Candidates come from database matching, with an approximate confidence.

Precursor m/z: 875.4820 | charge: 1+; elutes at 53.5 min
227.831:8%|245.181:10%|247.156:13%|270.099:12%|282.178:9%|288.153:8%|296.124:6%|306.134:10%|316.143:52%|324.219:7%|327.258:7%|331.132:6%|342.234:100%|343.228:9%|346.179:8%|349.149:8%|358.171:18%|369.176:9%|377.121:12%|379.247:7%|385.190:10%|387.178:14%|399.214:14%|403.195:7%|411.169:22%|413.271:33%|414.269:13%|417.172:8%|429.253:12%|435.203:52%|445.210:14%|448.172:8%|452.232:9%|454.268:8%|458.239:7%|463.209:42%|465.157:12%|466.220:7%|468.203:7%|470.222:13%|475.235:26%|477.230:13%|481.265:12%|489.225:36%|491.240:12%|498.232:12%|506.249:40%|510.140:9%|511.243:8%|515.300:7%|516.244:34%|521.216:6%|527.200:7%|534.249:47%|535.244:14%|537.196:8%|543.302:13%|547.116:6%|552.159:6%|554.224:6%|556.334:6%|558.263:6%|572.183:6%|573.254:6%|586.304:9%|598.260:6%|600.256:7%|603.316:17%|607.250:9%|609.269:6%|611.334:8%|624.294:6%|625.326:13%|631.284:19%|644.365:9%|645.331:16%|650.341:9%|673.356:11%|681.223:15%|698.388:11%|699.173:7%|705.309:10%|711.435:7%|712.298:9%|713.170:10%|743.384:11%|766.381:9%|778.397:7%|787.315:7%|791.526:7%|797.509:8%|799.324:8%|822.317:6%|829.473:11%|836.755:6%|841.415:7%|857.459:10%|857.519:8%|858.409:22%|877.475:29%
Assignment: SEVFAPLL - 99%
PTMs: none
Molecular formula: C42H66N8O12
Precursor error: -6.0 ppm
Assigned peaks:
ion	m/z
y2	245.181
internal APL	282.178
a3	288.153
b3	316.143
y3-H2O	324.219
y3	342.234
y4	413.271
y4 M+1	414.269
b4-H2O	445.210
b4	463.209
a5	506.249
b5-H2O	516.244
b5	534.249
b5 M+1	535.244
b6	631.284
precursor-H2O	857.459

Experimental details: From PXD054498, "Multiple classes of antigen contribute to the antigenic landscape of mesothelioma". Sampled organism(s): Homo sapiens. Conditions of this sample: material: pleural effusion cells; clinical group: epithelioid malignant pleural mesothelioma; extract: HLA class I peptides (W6/32 immunoprecipitation). No protease was added before measurement. Data acquired on Bruker Daltonics timsTOF series.